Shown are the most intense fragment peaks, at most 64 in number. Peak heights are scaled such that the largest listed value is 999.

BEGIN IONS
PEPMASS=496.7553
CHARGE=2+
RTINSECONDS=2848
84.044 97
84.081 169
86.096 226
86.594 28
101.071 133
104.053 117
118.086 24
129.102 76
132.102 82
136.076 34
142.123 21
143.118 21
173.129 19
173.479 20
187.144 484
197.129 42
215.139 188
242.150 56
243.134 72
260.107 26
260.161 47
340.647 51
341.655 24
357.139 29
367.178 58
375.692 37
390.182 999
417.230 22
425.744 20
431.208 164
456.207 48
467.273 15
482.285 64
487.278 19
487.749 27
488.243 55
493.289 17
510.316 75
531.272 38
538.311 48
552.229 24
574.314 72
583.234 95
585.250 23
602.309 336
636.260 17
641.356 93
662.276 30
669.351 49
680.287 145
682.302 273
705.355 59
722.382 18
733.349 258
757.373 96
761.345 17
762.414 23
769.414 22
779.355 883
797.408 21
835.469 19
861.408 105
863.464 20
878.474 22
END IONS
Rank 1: RLM[+15.9949]GGAMQL (prob. 99%)
Modified residues: oxidation on M3; Theoretical neutral mass: 991.4943 Da; Precursor mass error: +1.8 ppm; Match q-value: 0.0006; Protein: Bridge-like lipid transfer protein family member 3A (BLTP3A, Q6BDS2); Protein positions: 350-358; Protein's organism: Homo sapiens
Peak annotations: 84.04 = imm. Q-NH3 | 86.10 = imm. L/I | 101.07 = imm. Q | 104.05 = imm. M | 132.10 = y_1 | 242.15 = y_2-H2O | 243.13 = y_2-NH3 | 260.11 = internal GAM | 260.16 = y_2 | 367.18 = b_7++ | 417.23 = b_3 | 431.21 = b_8++ | 467.27 = b_5-CH4SO | 487.75 = precursor-H2O++ | 488.24 = precursor-NH3++ | 531.27 = b_5 | 538.31 = b_6-CH4SO | 574.31 = a_6 | 602.31 = b_6 | 669.35 = b_7-CH4SO | 705.36 = a_7 | 733.35 = b_7 | 797.41 = b_8-CH4SO | 861.41 = b_8

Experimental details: Sample organism: Homo sapiens. The sample: run type: fraction series; strain: SK-N-MC expressing HLA-A*02:01; material: cells; health: Ewing sarcoma; treatment: interferon gamma; dose: 100 IU/mL; time: 24 h; extract: HLA class I peptides (bb7.2 immunoprecipitation); fraction: 1. Keep in mind that nobody digested this sample with a protease before measuring it. These are HCD spectra acquired on Orbitrap Fusion.